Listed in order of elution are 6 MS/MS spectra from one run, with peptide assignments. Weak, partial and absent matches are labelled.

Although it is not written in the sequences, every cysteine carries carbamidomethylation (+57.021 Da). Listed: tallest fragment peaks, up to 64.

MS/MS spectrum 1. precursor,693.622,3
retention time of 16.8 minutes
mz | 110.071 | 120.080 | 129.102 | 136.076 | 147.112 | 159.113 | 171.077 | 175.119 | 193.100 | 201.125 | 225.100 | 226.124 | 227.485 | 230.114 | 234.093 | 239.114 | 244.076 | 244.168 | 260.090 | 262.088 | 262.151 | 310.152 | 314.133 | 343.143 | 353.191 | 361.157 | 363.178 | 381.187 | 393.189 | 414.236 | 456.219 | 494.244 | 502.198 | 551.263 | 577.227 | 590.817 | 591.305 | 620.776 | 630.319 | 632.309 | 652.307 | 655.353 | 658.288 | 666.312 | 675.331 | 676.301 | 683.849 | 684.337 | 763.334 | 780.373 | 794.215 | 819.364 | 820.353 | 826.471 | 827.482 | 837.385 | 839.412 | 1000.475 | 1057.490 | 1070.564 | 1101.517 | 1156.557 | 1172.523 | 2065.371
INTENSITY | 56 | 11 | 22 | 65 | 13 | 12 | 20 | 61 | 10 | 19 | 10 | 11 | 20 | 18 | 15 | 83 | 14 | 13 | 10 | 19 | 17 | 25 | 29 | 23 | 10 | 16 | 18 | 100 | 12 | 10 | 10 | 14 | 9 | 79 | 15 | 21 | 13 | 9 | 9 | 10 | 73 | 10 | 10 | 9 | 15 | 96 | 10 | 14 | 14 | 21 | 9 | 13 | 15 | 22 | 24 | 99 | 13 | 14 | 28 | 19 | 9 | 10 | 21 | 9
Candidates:
- CTVTDQNSDGYGQTGTMSR selected as M+1	0.90
- CTVTDQN(deam)SDGYGQTGTMSR	0.05
Modifications: only the fixed ones; Formula: C80H128N26O35S2; Bonds covered: 14 of 18; Source protein: Desmoplakin (DSP, E1BKT9); Measured neutral mass: 2077.844 Da (M+1 peak); Order taken from the database: C1-T2, T4-D5, Q6-S8
Peak annotations for the leading candidate: 136.076 (Imm-Y), 175.119 (y1), 201.125 (TV internal), 230.114 (QT internal), 234.093 (a2), 239.114 (y4-NH3^2+), 244.076 (b2-H2O), 260.090 (SDG internal), 262.088 (b2), 262.151 (y2), 343.143 (b3-H2O), 361.157 (b3), 393.189 (y3), 494.244 (y4), 551.263 (y5), 577.227 (b5), 652.307 (y6), 763.334 (y7-NH3), 780.373 (y7), 819.364 (y8-H2O), 820.353 (y8-NH3), 837.385 (y8), 1000.475 (y9), 1057.490 (y10), 1172.523 (y11)

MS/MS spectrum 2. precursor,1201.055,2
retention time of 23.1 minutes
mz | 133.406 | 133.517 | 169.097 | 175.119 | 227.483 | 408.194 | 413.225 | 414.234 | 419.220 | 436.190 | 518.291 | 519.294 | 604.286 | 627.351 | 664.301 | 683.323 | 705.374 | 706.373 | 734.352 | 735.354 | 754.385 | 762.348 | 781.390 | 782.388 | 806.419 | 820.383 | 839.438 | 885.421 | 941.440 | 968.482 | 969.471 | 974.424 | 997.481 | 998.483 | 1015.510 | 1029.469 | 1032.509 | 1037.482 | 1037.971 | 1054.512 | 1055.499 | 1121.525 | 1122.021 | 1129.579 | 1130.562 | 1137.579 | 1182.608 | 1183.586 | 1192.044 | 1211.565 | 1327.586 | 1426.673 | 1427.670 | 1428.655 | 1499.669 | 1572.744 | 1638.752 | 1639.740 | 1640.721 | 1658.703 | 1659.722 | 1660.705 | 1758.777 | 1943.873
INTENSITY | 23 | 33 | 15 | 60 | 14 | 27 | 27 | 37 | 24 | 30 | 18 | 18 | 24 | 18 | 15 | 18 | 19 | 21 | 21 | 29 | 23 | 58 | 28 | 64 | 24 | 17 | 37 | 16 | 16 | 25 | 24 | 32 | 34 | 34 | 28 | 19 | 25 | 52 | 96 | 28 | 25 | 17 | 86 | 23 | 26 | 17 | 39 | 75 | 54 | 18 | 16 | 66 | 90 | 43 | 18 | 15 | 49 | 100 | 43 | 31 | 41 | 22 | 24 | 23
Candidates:
- VGTTVGQVCATDQ(deam)DEPDTLHTR	0.40
Measured neutral mass: 2400.095 Da
Peak annotations: 175.119 (y1), 413.225 (y3), 627.351 (y5), 664.301 (y11^2+), 839.438 (y7), 885.421 (b9-NH3), 968.482 (y8), 1192.044 (precursor-H2O^2+), 1327.586 (y11), 1499.669 (y13), 1659.722 (b16), 1758.777 (y15), 1943.873 (y17)

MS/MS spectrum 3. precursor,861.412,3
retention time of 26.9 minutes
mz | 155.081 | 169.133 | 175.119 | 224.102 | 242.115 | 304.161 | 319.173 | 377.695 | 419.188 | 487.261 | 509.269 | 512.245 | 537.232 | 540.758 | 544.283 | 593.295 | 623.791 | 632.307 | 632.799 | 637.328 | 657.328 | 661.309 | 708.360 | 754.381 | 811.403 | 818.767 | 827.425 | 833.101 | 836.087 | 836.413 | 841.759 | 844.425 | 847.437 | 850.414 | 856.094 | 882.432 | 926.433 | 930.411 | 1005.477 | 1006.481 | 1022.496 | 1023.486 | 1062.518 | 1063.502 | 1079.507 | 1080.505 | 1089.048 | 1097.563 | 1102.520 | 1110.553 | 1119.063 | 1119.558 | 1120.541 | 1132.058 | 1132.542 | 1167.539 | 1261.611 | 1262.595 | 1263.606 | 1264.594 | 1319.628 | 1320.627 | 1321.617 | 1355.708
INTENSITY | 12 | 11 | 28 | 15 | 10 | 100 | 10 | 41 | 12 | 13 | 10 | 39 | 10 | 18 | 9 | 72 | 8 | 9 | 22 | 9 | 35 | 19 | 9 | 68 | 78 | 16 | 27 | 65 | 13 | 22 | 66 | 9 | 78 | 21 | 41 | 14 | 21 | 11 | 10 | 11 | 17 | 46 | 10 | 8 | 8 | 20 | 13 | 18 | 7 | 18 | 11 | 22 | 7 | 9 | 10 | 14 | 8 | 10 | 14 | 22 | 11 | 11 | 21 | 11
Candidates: no peptide assigned
Measured neutral mass: 2581.214 Da

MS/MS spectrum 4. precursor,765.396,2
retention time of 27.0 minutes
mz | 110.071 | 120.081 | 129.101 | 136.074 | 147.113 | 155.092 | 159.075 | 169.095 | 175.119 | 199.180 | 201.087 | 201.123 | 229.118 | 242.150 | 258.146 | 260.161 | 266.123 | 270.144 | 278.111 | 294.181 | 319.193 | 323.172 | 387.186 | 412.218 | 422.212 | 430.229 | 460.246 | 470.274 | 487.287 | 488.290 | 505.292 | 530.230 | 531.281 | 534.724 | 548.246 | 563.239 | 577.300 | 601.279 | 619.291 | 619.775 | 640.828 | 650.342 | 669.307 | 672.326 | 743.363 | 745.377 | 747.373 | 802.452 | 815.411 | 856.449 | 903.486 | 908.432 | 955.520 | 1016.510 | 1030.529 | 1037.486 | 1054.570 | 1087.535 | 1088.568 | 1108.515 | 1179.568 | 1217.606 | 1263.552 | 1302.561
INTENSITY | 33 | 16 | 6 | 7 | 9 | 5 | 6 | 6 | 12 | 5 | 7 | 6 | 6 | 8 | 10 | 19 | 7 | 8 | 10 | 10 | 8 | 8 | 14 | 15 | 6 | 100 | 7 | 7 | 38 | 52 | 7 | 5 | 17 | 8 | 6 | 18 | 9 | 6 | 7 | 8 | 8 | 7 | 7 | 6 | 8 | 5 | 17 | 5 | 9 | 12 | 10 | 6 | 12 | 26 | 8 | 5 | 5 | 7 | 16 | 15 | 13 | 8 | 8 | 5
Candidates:
- TGVELSKPTHFTVN	0.45
Measured neutral mass: 1528.777 Da
Peak annotations: 110.071 (Imm-H), 120.081 (Imm-F), 159.075 (b2), 258.146 (b3), 387.186 (b4), 640.828 (b12-H2O^2+), 815.411 (y7), 1030.529 (y9)

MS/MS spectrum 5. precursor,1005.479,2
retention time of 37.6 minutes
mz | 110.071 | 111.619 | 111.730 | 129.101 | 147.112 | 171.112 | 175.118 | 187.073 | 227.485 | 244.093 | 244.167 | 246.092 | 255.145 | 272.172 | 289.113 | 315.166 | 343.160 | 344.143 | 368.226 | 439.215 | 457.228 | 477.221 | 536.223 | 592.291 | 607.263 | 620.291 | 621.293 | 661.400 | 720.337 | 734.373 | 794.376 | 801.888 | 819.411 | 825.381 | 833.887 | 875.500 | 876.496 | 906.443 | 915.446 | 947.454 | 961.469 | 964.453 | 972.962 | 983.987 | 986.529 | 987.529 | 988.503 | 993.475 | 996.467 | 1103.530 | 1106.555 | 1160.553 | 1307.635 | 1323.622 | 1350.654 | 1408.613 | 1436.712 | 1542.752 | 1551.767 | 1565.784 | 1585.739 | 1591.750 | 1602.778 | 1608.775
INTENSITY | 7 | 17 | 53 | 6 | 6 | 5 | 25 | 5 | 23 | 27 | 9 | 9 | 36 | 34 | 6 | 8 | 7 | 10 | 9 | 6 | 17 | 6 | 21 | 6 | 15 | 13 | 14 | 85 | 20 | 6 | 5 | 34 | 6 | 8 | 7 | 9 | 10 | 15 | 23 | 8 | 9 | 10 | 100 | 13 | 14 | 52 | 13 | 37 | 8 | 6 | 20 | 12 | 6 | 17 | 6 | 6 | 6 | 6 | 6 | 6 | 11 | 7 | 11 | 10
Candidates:
- SSGGIGGGSSR(cit)ISSVLAGGSCR	0.90
Modifications: citrullination on R11; Formula: C78H136N28O32S; Bonds covered: 11 of 21; Source protein: Keratin, type I cytoskeletal 14 (KRT14, F1MC11); Measured neutral mass: 2008.943 Da; Order taken from the database: S1-G4, G7-R11, G18-C21
Peak annotations: 175.118 (y1), 289.113 (b4), 536.223 (y5), 607.263 (y6), 720.337 (y7), 819.411 (y8), 906.443 (y9), 993.475 (y10), 996.467 (precursor-H2O^2+), 1106.555 (y11), 1551.767 (y16), 1591.750 (y17-NH3), 1608.775 (y17)

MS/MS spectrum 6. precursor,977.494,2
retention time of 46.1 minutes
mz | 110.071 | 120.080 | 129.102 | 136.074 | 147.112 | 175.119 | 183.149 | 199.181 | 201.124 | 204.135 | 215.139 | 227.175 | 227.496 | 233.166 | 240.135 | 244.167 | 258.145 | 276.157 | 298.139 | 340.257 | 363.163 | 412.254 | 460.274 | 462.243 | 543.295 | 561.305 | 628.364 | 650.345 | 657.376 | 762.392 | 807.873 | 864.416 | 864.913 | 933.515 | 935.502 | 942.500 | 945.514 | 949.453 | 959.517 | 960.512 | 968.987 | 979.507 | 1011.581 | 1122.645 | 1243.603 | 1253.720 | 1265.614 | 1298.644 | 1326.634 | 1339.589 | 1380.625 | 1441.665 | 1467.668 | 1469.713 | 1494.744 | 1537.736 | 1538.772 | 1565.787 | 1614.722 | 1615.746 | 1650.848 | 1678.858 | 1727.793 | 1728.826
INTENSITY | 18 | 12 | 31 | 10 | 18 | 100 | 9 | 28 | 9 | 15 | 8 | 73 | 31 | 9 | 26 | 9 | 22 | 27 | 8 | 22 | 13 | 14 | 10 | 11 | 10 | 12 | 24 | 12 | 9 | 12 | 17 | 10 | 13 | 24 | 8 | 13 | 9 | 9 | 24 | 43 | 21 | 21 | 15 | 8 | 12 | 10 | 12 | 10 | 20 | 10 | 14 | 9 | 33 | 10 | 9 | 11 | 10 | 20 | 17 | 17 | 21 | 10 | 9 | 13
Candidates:
- LLLFSDGNSQGATPAAIEK, carrying a sodium ion in place of a proton (+21.982 Da) at an undetermined site	0.90
Source protein: Collagen alpha-1(VI) chain (COL6A1, E1BI98); Measured neutral mass: 1952.973 Da
Peak annotations: 120.080 (Imm-F), 129.102 (y1-H2O), 147.112 (y1), 199.181 (a2), 227.175 (b2), 240.135 (PAA internal), 258.145 (y2-H2O), 276.157 (y2), 340.257 (b3), 460.274 (y4), 628.364 (y6), 807.873 (y16^2+), 864.416 (y17^2+), 864.913 (y17^2+ isotope), 968.987 (precursor-NH3^2+), 1243.603 (y13), 1326.634 (b13), 1380.625 (y14), 1467.668 (y15), 1494.744 (b15), 1565.787 (b16), 1614.722 (y16), 1650.848 (a17), 1678.858 (b17), 1727.793 (y17)

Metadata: The sample comes from Bos taurus. Experimental condition: strain: Holstein; material: rumen epithelium. Proteolysis was carried out with trypsin. Peptides were fragmented with HCD and the spectra were recorded on Q Exactive HF.